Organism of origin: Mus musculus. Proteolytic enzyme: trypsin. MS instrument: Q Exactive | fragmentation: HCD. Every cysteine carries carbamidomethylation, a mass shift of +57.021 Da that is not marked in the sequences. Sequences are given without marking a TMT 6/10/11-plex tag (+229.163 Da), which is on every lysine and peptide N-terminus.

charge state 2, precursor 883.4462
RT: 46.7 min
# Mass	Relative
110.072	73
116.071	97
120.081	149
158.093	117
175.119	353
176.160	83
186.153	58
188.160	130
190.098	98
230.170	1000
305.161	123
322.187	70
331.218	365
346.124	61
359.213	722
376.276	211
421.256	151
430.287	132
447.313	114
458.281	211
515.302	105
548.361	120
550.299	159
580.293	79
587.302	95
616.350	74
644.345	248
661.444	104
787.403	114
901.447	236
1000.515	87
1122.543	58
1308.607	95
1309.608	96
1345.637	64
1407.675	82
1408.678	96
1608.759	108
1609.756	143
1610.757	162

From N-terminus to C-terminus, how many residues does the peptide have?
The peptide is 13 residues long.

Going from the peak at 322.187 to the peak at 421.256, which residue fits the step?
The interval measures 99.069 and matches valine (V), residue mass 99.068.

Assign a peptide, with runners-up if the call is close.
EVGEE[Methyl]NVSEEVFR (prob. 90%)

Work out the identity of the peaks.
- cleaved tag, 230.170
- b1, 359.213
- a1, 331.218
- y1, 175.119
- b4, 644.345
- b6, 901.447
- b2, 458.281
- y4, 550.299
- y3, 421.256
- imm F, 120.081
- a2, 430.287
- y2-17, 305.161
- y1-17, 158.093
- b5, 787.403
- b3, 515.302
- y11 iso1, 1309.608
- y12 iso1, 1408.678
- y11, 1308.607
- b7, 1000.515
- y12, 1407.675
- a4, 616.350
- y2, 322.187
- b10, 1345.637
- int(SEE), 346.124
- y9, 1122.543

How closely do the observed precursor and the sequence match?
Expected m/z 883.4439; deviation +2.6 ppm.